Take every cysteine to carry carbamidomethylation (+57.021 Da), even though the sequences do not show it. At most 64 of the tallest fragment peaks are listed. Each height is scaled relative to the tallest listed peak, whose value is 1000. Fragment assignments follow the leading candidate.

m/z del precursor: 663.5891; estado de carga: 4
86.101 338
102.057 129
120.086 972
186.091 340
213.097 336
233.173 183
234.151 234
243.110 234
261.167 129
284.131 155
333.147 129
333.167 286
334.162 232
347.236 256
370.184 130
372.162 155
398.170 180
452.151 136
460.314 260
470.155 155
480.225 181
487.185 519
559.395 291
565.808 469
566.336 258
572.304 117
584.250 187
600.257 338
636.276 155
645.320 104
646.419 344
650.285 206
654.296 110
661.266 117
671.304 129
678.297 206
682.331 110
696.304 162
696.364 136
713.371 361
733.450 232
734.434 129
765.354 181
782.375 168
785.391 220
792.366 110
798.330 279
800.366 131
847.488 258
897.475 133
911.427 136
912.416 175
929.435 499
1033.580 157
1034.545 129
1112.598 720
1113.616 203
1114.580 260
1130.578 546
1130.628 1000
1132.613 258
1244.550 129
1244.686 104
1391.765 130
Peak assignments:
y4	460.314
y6 +SV	646.419
y7 +S	733.450
y8 +N	847.488
y11 2+ +PDA	565.808
b2 +NQ	243.110
b4 +ED	487.185
b5 +L	600.257
b7 +LS	800.366
b8 +E	929.435
y11-H2O	1112.598
b4-NH3	470.155
b7-H2O	782.375
b8-H2O	911.427
b11-NH3	1244.550
int(PDAN)	398.170
int(FGQF)	480.225
imm(E)	102.057
Candidate sequences:
* NQEDLLSEFGQFLPDANSSVLLSK, 90%
Precursor mass error: +5.5 ppm | Bond coverage: 10 of 23 | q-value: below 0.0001 | Protein match: Paired amphipathic helix protein Sin3a (SIN3A, Q96ST3) | Taxon: Homo sapiens | Neutral mass: 2650.327 Da

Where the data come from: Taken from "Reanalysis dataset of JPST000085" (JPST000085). organism=Homo sapiens. Sample details: strain: 585A1 induced pluripotent stem cell line; material: cells. The peptides result from digestion with trypsin. Measured on TripleTOF 5600.